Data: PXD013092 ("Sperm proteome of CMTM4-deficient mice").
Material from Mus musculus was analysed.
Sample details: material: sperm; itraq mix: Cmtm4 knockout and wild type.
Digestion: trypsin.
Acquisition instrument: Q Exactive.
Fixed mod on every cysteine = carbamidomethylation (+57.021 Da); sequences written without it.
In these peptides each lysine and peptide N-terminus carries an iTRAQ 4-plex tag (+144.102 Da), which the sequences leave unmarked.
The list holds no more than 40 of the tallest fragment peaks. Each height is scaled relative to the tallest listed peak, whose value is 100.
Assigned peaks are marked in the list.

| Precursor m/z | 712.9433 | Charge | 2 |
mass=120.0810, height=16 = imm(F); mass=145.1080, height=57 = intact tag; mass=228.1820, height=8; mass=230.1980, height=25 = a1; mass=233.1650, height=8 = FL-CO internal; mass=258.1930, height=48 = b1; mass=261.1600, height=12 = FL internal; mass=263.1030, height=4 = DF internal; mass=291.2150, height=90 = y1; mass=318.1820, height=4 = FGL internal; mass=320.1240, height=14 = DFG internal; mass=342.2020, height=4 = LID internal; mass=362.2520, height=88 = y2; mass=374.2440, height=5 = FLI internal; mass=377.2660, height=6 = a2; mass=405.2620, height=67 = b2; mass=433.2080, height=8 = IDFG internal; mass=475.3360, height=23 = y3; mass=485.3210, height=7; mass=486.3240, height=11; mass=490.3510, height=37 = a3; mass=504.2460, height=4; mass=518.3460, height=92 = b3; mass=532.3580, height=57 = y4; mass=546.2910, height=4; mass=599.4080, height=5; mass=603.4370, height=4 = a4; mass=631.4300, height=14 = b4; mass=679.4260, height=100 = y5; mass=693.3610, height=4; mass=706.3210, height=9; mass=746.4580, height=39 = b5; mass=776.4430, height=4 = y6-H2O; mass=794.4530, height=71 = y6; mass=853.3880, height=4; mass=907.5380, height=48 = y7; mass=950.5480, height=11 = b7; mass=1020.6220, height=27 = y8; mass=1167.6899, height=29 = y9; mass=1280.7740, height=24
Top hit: LFLIDFGLAK 0.99
Formula: C65[13C]6H113N13[15N]2O15 | Intensity explained: 93% | Protein's organism: Mus musculus